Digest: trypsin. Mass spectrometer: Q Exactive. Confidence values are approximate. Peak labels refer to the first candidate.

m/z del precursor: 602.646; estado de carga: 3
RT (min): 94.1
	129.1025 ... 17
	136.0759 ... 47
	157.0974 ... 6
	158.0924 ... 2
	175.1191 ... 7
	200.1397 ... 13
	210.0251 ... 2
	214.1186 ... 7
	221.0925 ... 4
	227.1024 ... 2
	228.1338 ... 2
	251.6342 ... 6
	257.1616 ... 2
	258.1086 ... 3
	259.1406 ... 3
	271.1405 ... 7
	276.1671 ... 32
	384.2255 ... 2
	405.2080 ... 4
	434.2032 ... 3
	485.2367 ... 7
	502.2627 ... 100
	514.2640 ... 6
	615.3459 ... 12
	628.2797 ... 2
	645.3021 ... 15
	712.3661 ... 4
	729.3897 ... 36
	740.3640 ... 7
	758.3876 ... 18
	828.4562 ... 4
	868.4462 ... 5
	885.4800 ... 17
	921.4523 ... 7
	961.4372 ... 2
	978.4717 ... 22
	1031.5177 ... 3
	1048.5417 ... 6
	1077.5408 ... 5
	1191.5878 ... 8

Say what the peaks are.
- 175.12: y1 +R
- 276.17: y2 +T
- 405.21: y3 +E
- 502.26: y4 +P
- 251.63: y4 2+
- 615.35: y5 +I
- 729.39: y6 +N
- 828.46: y7 +V
- 885.48: y8 +G
- 1048.54: y9 +Y
- 257.16: b2 +KQ
- 514.26: b4 +EQ
- 645.30: b5 +M
- 758.39: b6 +L
- 921.45: b7 +Y
- 978.47: b8 +G
- 1077.54: b9 +V
- 1191.59: b10 +N
- 158.09: y1-NH3
- 259.14: y2-NH3
- 485.24: y4-NH3
- 712.37: y6-NH3
- 868.45: y8-NH3
- 1031.52: y9-NH3
- 628.28: b5-NH3
- 961.44: b8-NH3
- 129.10: internal GV-CO
- 157.10: internal GV
- 200.14: internal NI-CO
- 214.12: internal VN
- 221.09: internal YG
- 227.10: internal PE
- 228.13: internal NI
- 258.11: internal QE
- 271.14: internal GVN
- 384.23: internal GVNI
- 434.20: internal YGVN
- 136.08: Y immonium

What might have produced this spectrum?
KQEQMLYGVNIPETR, probability 99%